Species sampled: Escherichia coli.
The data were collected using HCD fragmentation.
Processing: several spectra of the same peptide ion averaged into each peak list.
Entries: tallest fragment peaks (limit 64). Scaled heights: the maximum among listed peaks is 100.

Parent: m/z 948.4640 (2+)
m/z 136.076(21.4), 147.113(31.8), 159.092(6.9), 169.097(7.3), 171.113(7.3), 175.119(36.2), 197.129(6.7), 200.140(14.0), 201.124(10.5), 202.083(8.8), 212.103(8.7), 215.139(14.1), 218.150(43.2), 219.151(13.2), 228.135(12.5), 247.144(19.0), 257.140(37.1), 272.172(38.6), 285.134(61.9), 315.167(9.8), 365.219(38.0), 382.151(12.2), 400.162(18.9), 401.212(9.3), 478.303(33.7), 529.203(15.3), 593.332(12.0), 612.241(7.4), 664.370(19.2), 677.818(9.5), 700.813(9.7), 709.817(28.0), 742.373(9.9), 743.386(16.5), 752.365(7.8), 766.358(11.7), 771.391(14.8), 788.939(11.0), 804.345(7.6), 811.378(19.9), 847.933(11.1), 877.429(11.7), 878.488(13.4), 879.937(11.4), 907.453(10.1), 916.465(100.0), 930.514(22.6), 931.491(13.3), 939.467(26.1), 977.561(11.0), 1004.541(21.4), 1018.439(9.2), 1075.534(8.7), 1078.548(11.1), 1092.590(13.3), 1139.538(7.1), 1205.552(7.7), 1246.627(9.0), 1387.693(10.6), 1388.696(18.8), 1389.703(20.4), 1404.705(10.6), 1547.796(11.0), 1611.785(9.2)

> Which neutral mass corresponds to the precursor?
The m/z less the proton mass (1.00728), all multiplied by 2, is 1894.913 Da.

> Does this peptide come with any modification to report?
Affirmative: oxidation on M5.

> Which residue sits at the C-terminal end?
K, lysine.

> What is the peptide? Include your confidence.
HFDEM(ox)KDVTIADLFAK (prob. 99%)

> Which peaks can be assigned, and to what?
147.11 y_1 | 197.13 int. TI-18 | 200.14 y_2-18 | 201.12 y_2-17 | 215.14 int. TI | 218.15 y_2 | 219.15 y_2 13C | 257.14 a_2 | 285.13 b_2 | 365.22 y_3 | 382.15 b_3-18 | 400.16 b_3 | 478.30 y_4 | 529.20 b_4 | 593.33 y_5 | 612.24 b_5-64 | 664.37 y_6 | 700.81 b_12-18^2 | 709.82 b_12^2 | 766.36 b_13^2 | 804.35 b_6 | 847.93 y_15-64^2 | 878.49 y_8 | 879.94 y_15^2 | 916.47 precursor-64^2 | 939.47 precursor-18^2 | 977.56 y_9 | 1018.44 b_8 | 1092.59 y_10 | 1547.80 y_14-64 | 1611.79 y_14

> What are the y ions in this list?
y1, y2, y3, y4, y5, y6, y8, y9, y10, y14 and y15.

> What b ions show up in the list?
b2, b3, b4, b6, b8, b12 and b13.

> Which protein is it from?
Glucose-6-phosphate isomerase (pgi, P0A6T1), residues 18 to 33.

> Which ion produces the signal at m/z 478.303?
At m/z 478.303 the ion is y_4, which denotes the last 4 residues (LFAK), charge 1+.